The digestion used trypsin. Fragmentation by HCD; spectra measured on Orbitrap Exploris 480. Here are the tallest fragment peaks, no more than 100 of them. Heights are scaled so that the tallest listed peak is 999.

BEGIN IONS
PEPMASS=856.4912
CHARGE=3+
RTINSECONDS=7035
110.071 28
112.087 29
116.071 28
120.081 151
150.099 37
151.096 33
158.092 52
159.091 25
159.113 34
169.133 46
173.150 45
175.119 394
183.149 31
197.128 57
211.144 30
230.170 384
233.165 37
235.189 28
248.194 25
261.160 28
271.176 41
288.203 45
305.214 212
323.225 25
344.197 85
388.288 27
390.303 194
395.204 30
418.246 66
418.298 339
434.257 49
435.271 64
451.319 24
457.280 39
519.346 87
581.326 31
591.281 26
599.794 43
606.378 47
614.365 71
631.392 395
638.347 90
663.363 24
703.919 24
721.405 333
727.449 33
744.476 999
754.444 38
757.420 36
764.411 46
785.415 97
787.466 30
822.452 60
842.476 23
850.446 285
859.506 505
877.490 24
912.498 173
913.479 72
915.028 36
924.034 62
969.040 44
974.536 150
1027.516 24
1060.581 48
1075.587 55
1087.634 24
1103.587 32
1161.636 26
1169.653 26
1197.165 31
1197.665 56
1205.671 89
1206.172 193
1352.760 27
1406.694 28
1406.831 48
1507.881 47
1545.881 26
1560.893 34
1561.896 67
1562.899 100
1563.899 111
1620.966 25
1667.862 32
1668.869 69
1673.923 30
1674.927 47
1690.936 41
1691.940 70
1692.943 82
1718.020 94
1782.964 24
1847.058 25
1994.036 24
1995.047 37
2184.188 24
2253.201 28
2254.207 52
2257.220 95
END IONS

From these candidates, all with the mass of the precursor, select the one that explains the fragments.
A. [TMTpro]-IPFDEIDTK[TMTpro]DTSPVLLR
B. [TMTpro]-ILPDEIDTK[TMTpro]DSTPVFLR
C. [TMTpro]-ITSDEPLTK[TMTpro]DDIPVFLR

Candidate C: [TMTpro]-ITSDEPLTK[TMTpro]DDIPVFLR. Matched b and y ions per candidate: 6 for A, 8 for B and 25 for C.

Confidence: 0.99
Interpreted peaks: 744.48 -> y6 | 859.51 -> y7 | 631.39 -> y5 | 175.12 -> y1 | 418.30 -> b1 | 721.41 -> b4 | 850.45 -> b5 | 305.21 -> tag ion | 390.30 -> a1 | 912.50 -> b11^2 | 120.08 -> imm(F) | 974.54 -> y8 | 1718.02 -> y12 | 519.35 -> b2 | 344.20 -> int. PVF | 1692.94 -> b10-NH3 13C | 614.37 -> y5-NH3 | 1691.94 -> b10-NH3 | 418.25 -> y3-NH3 | 435.27 -> y3 | 924.03 -> y13^2 | 822.45 -> a5 | 197.13 -> int. PV | 1075.59 -> y16^2 | 158.09 -> y1-NH3 | 1406.83 -> y9 | 1060.58 -> b7 | 1507.88 -> y10 | 606.38 -> b3 | 169.13 -> int. PV-CO | 764.41 -> int. TK[TMTpro]DD | 288.20 -> y2 | 969.04 -> b12^2 | 1690.94 -> b10-H2O | 271.18 -> y2-NH3 | 457.28 -> int. IPVF | 754.44 -> y10^2 | 233.17 -> int. FL-CO | 915.03 -> y13-H2O^2 | 727.45 -> y6-NH3 | 183.15 -> int. PL-CO | 211.14 -> int. PL | 112.09 -> imm(R-NH3) | 261.16 -> int. FL | 1161.64 -> b8 | 1847.06 -> y13 | 1620.97 -> y11 | 663.36 -> int. K[TMTpro]DD | 703.92 -> y9^2 | 842.48 -> y7-NH3